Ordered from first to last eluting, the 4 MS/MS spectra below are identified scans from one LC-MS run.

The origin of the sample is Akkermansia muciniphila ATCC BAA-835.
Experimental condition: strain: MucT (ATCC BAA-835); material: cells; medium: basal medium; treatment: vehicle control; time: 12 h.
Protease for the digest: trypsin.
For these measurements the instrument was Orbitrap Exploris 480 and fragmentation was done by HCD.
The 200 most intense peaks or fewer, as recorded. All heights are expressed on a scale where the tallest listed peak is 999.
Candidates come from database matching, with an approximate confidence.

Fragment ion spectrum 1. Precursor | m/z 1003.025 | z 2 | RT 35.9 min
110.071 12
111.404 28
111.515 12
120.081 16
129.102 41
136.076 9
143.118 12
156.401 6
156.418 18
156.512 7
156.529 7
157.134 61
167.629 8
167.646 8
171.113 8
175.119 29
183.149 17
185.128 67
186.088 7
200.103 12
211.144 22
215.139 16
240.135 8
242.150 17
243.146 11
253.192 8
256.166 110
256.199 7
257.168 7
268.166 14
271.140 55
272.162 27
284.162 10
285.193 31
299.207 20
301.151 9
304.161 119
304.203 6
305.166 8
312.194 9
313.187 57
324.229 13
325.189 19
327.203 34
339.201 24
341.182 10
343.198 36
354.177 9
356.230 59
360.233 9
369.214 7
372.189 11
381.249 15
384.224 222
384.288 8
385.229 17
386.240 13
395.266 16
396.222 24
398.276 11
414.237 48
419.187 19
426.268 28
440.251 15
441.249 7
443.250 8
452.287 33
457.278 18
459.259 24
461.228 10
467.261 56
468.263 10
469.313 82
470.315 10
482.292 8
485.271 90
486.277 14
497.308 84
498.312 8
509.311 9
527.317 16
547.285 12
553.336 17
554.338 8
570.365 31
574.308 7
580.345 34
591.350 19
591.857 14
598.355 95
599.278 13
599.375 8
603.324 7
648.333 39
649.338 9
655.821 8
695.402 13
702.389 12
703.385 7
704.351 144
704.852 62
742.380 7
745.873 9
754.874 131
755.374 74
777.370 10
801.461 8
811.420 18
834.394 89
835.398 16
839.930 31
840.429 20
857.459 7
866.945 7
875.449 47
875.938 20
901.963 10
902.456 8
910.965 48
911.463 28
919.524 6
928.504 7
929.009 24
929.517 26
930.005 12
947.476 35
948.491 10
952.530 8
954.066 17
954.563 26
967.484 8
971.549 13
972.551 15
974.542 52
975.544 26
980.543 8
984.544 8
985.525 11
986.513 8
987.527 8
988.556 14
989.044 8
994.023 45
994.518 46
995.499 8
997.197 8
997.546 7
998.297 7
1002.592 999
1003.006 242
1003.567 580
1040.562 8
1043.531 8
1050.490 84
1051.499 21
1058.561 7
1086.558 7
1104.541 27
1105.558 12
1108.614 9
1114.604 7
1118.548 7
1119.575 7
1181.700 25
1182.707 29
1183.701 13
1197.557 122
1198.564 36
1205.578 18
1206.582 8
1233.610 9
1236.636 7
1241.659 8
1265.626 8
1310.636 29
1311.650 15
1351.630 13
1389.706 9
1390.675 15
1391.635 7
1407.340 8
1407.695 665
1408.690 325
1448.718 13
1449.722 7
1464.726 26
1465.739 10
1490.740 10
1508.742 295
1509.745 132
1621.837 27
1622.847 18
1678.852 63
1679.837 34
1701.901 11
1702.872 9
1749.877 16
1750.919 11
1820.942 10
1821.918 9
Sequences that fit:
1. AIAAGITPIFCIGETKDER [99%]
Molecular formula: C88H145N23O28S
Calculated mass: 2004.0350 Da
Precursor neutral mass: 2004.035 Da
Residues whose order the peaks leave open: A1-I2
Peak identities:
  1407.695 y12+
  1408.690 y12+ M+1
  1508.742 y13+
  384.224 b5+
  704.351 y12++
  1509.745 y13+ M+1
  754.874 y13++
  1197.557 y10+
  304.161 y2+
  256.166 b3+
  598.355 b7+
  834.394 y7+
  497.308 b6+
  1050.490 y9+
  469.313 a6+
  755.374 y13++ M+1
  185.128 b2+
  1678.852 y15+
  704.852 y12++ M+1
  157.134 a2+
  356.230 a5+
  313.187 internal IAAG
  910.965 y17++
  875.449 y16++
  994.518 precursor-H2O++ M+1
  994.023 precursor-H2O++
  648.333 y5+
  343.198 internal AGIT
  1198.564 y10+ M+1
  947.476 y8+
  327.203 b4+
  580.345 b7-H2O+
  839.930 y15++
  570.365 a7+
  1310.636 y11+
  175.119 y1+
  911.463 y17++ M+1
  272.162 internal GIT
  1621.837 y14+
  459.259 internal TPIF
  211.144 internal PI
  1051.499 y9+ M+1
  840.429 y15++ M+1
  299.207 a4+
  419.187 y3+
  1622.847 y14+ M+1
  811.420 y14++
  385.229 b5+ M+1
  183.149 internal PI-CO
  242.150 internal AGI
  1749.877 y16+
  835.398 y7+ M+1
  120.081 immonium F
  215.139 internal IT
  1311.650 y11+ M+1
  1390.675 y12-NH3+
  695.402 b8+
  599.278 y10++
  200.103 internal AAG
  547.285 y4+
  143.118 internal GI-CO
  1701.901 b17+
  470.315 a6+ M+1
  1820.942 y17+
  901.963 y17-H2O++
  1490.740 y13-H2O+
  777.370 y6+
  649.338 y5+ M+1
  312.194 internal ITP
  745.873 y13-H2O++
  1040.562 b11-H2O+
  305.166 y2+ M+1
  498.312 b6+ M+1
  171.113 internal GI
  655.821 y11++
  1058.561 b11+
  257.168 b3+ M+1
  369.214 internal GITP
  574.308 internal PIFCI

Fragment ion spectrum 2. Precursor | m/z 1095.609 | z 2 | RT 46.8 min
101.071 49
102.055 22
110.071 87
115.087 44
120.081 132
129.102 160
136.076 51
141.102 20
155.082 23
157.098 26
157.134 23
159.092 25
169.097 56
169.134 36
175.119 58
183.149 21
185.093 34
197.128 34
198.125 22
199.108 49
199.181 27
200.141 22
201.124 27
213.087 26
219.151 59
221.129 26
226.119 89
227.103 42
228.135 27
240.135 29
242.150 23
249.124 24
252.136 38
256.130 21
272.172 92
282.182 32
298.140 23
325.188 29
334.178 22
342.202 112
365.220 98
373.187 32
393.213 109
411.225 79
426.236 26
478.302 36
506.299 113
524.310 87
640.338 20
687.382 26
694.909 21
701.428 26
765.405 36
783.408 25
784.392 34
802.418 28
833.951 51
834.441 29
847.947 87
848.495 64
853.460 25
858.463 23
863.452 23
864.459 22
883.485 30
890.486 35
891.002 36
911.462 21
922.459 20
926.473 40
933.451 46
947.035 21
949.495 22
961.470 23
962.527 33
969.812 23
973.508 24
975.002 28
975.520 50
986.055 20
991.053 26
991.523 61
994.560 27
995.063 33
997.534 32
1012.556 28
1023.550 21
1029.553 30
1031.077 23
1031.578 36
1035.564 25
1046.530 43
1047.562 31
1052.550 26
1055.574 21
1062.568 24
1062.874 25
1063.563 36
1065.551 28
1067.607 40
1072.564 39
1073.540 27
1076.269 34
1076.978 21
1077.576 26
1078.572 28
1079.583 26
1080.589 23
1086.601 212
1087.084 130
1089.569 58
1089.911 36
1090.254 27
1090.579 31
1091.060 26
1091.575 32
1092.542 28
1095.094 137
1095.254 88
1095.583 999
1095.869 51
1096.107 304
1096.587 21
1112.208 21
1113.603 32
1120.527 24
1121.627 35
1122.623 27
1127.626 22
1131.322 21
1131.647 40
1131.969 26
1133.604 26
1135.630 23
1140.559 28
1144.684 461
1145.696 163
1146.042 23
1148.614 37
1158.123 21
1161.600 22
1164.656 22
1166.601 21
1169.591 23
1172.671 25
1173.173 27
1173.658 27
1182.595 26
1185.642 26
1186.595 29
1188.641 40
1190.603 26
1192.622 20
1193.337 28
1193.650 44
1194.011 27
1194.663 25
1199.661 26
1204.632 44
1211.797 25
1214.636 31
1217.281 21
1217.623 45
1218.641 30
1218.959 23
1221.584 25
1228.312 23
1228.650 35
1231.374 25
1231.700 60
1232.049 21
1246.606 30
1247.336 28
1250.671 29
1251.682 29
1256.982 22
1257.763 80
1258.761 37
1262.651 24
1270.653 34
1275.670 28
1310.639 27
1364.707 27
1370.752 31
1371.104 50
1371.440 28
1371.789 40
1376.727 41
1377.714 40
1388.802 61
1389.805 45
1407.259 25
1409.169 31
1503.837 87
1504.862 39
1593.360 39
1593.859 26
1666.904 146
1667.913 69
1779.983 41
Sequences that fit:
1. EPALIYDMLPAKFTALQLR [99%]
Molecular formula: C102H164N24O27S
Calculated mass: 2189.1918 Da
Precursor neutral mass: 2189.203 Da
Residues whose order the peaks leave open: P10-K12, T14-L18
Peak identities:
  1144.684 y10+
  1086.601 precursor-H2O++
  1145.696 y10+ M+1
  1666.904 y14+
  120.081 immonium F
  1087.084 precursor-NH3++
  506.299 b5-H2O+
  393.213 b4-H2O+
  524.310 b5+
  1503.837 y13+
  1257.763 y11+
  411.225 b4+
  1667.913 y14+ M+1
  848.495 y7+
  1388.802 y12+
  175.119 y1+
  169.097 internal PA
  136.076 immonium Y
  833.951 y14++
  101.071 immonium Q
  199.108 a2+
  933.451 b8+
  1389.805 y12+ M+1
  1046.530 b9+
  227.103 b2+
  1779.983 y15+
  1371.789 y12-NH3+
  1258.761 y11+ M+1
  1031.578 y18++ M+1
  890.486 y15++
  784.392 b7-H2O+
  282.182 internal PAL
  701.428 y6+
  687.382 b6+
  221.129 internal FT-CO
  249.124 internal FT
  298.140 b3+
  1031.077 y18++
  242.150 internal LQ
  102.055 a1+
  200.141 internal AK
  694.909 y12++
  947.035 y16++
  141.102 internal PA-CO

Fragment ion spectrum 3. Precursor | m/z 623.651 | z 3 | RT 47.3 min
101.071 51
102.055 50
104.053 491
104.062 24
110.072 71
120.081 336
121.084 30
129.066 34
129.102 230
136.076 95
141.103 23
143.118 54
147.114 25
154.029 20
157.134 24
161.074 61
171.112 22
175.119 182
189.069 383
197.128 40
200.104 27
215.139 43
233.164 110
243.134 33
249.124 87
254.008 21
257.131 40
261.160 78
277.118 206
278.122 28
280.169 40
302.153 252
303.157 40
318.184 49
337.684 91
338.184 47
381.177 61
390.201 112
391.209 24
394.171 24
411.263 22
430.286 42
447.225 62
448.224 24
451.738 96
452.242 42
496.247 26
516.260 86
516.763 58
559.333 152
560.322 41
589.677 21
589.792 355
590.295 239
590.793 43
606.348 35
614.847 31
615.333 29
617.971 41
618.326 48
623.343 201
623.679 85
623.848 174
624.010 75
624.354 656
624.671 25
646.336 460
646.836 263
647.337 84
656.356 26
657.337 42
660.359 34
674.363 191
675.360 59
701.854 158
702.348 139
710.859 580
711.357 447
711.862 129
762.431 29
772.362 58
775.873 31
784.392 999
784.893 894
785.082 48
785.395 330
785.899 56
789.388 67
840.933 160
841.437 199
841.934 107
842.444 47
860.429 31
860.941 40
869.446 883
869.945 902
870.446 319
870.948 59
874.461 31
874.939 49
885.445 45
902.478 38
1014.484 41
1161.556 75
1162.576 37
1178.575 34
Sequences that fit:
1. MGLFEIFEIDDEVRR [90%]
Molecular formula: C83H129N21O26S
Calculated mass: 1867.9138 Da
Precursor neutral mass: 1867.931 Da
Residues whose order the peaks leave open: V13-R14
Peak identities:
  784.392 y12++
  869.945 y14++ M+1
  784.893 y12++ M+1
  869.446 y14++
  710.859 y11++
  104.053 immonium M
  646.336 y10++
  711.357 y11++ M+1
  189.069 b2+
  589.792 y9++
  120.081 immonium F
  785.395 y12++ M+2
  870.446 y14++ M+2
  646.836 y10++ M+1
  302.153 b3+
  590.295 y9++ M+1
  277.118 internal FE
  841.437 y13++ M+1
  674.363 y5+
  175.119 y1+
  840.933 y13++
  701.854 y11-H2O++
  559.333 y4+
  711.862 y11++ M+2
  390.201 internal LFE
  233.164 internal LF-CO
  841.934 y13++ M+2
  451.738 y7++
  337.684 y5++
  249.124 internal FE-CO
  516.260 y8++
  647.337 y10++ M+2
  261.160 internal LF
  1161.556 y9-NH3+
  789.388 y6+
  447.225 internal GLFE
  161.074 a2+
  675.360 y5+ M+1
  870.948 y14++ M+3
  772.362 y6-NH3+
  516.763 y8++ M+1
  785.899 y12++ M+3
  143.118 internal GL-CO
  102.055 immonium E
  318.184 internal GLF
  338.184 y5++ M+1
  885.445 y7-NH3+
  215.139 internal EI-CO
  590.793 y9++ M+2
  430.286 y3+
  452.242 y7++ M+1
  657.337 y5-NH3+
  1014.484 y8-NH3+
  617.971 precursor-NH3+++
  303.157 b3+ M+1
  280.169 y4++
  860.941 y14-NH3++
  902.478 y7+
  1178.575 y9+
  243.134 internal EI
  775.873 y12-NH3++
  860.429 y14-H2O++
  121.084 immonium F M+1
  278.122 internal FE M+1
  448.224 internal GLFE M+1
  171.112 internal GL

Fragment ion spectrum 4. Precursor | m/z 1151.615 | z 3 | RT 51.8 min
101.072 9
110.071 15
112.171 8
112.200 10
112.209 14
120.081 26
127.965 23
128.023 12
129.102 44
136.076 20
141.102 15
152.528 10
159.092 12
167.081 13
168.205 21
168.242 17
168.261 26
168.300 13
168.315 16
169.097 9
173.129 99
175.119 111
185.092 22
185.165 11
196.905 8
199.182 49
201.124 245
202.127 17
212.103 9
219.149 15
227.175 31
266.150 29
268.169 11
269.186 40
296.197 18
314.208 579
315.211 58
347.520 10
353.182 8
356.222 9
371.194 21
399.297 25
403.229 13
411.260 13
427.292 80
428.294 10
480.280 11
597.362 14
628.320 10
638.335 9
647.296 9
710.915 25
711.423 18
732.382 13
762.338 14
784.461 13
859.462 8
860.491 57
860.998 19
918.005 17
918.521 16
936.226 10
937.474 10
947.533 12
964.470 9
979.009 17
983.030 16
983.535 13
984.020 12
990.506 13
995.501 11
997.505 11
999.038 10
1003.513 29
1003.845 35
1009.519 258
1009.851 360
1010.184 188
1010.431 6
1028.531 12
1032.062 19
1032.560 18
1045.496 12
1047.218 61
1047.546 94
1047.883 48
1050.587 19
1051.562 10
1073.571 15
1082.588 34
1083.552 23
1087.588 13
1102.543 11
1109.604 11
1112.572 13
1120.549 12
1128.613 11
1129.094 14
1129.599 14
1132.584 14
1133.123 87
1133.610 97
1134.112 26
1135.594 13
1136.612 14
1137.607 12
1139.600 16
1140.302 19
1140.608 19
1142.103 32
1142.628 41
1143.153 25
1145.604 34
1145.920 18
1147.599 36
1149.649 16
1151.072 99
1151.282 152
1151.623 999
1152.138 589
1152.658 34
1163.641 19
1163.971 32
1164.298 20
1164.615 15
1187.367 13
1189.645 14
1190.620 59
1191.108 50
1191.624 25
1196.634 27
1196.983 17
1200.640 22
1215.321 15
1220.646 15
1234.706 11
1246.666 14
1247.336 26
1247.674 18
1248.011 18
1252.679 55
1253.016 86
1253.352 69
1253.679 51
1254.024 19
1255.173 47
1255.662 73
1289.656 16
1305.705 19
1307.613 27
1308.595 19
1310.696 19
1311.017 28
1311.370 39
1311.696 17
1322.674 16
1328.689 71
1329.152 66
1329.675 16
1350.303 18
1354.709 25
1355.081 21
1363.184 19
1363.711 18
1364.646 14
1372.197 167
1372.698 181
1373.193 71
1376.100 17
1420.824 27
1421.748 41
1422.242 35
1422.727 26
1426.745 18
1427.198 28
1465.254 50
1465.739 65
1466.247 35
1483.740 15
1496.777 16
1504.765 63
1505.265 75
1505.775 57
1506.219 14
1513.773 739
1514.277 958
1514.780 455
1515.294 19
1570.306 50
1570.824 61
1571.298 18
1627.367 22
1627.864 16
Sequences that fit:
1. SIIIPSVSFEDTTVEDAIDYLRKKSIELDR [99%]
Molecular formula: C153H250N38O52
Calculated mass: 3451.8086 Da
Precursor neutral mass: 3451.823 Da
Residues whose order the peaks leave open: S1-I2, F9-E10, V14-E15, D16-D19, Y20-K23, S25-E27, L28-D29
Peak identities:
  1514.277 y26++ M+1
  1513.773 y26++
  314.208 b3+
  1514.780 y26++ M+2
  201.124 b2+
  1372.698 y23++ M+1
  1372.197 y23++
  175.119 y1+
  173.129 a2+
  1047.546 y27+++ M+1
  1133.123 y19++
  427.292 b4+
  1505.265 y26-H2O++ M+1
  1328.689 y22++
  1373.193 y23++ M+2
  1504.765 y26-H2O++
  1047.218 y27+++
  1190.620 y20++
  315.211 b3+ M+1
  860.491 y7+
  1505.775 y26-H2O++ M+2
  1465.254 y25++
  1570.306 y27++
  199.182 internal II-CO
  1047.883 y27+++ M+2
  1421.748 y24++
  1422.242 y24++ M+1
  1145.604 precursor-H2O+++
  1082.588 y18++
  227.175 internal II
  1420.824 y11+
  120.081 immonium F
  710.915 y11++
  399.297 a4+
  185.092 internal PS
  371.194 internal PSVS
  136.076 immonium Y
  1032.062 y17++
  1363.184 y23-H2O++
  1515.294 y26++ M+3
  1145.920 precursor-NH3+++
  296.197 b3-H2O+
  1032.560 y17++ M+1
  711.423 y11++ M+1
  918.005 y15++
  202.127 b2+ M+1
  1289.656 b12+
  1073.571 b10+
  403.229 y3+
  411.260 internal IIPS
  732.382 y6+
  167.081 internal PS-H2O
  628.320 y5-NH3+
  428.294 b4+ M+1